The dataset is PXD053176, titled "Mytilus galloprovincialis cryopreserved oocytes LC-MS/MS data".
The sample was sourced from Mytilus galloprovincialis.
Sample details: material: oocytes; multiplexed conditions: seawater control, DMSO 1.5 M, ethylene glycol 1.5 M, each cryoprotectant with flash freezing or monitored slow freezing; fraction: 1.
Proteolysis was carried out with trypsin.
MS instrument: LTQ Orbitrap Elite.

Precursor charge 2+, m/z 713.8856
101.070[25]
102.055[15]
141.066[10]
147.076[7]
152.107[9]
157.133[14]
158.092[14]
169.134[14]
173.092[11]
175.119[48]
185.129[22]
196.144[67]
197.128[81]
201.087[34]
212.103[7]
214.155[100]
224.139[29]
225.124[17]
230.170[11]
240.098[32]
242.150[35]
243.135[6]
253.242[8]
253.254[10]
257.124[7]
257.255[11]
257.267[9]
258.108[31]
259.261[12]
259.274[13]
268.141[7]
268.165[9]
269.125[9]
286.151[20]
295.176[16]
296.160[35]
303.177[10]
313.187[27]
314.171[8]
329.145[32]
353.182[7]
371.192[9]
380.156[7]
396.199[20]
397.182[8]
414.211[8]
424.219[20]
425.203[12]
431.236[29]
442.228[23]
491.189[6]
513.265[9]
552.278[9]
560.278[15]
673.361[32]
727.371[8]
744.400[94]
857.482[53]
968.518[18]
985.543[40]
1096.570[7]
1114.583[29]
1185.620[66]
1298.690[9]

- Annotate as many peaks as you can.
  y1 +R 175.119, y2 +Q 303.177, y3 +Q 431.236, y4 +E 560.278, y5 +L 673.361, y6 +A 744.400, y7 +I 857.482, y8 +Q 985.543, y9 +E 1114.583, y10 +A 1185.620, b2 +QL 242.150, b3 +A 313.187, b4 +E 442.228, y1-17 158.092, y2-17 286.151, y3-17 414.211, y6-17 727.371, y8-17 968.518, y9-18 1096.570, b2-18 224.139, b2-17 225.124, b3-18 295.176, b3-17 296.160, b4-18 424.219, b4-17 425.203, b5-18 552.278, a1 101.070, a2 214.155, LA-28 internal 157.133, AE-28 internal 173.092, LA internal 185.129, AE internal 201.087, EQ-18 internal 240.098, LE internal 243.135, QQ internal 257.124, EQ internal 258.108, LAE internal 314.171, AEQ internal 329.145, EQI-18 internal 353.182, EQI internal 371.192, immonium E 102.055

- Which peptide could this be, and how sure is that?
  #1 QLAEQIALEQQR 99%

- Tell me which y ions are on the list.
  y1, y2, y3, y4, y5, y6, y7, y8, y9 and y10.

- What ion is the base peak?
  mz=214.155; ion=a2; description=the first 2 residues (QL), charge 1+, minus CO